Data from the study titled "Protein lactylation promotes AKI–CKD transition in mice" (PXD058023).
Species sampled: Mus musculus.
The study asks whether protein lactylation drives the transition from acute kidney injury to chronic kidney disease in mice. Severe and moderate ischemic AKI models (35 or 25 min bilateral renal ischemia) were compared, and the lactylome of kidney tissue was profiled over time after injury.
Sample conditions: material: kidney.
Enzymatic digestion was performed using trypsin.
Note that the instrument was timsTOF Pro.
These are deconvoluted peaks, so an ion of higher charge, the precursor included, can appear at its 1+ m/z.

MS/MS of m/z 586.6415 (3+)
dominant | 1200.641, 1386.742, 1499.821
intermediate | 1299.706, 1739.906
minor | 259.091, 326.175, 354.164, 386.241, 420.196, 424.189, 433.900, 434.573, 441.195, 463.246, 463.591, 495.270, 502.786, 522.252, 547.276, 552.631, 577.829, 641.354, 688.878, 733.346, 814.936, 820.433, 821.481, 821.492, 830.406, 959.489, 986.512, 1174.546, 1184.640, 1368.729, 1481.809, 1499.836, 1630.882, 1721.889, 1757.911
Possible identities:
1) EELSVK[hydroxyisobutyryl]RPWWWR - uncertain
Assignments: 547.276 (y3) | 830.406 (y5) | 986.512 (y6) | 1200.641 (y7) | 1299.706 (y8) | 1386.742 (y9) | 1499.821 (y10) | 814.936 (y11++) | 259.091 (b2) | 1368.729 (y9-H2O) | 1481.809 (y10-H2O) | 354.164 (b3-H2O) | 441.195 (b4-H2O) | 1757.911 (prec)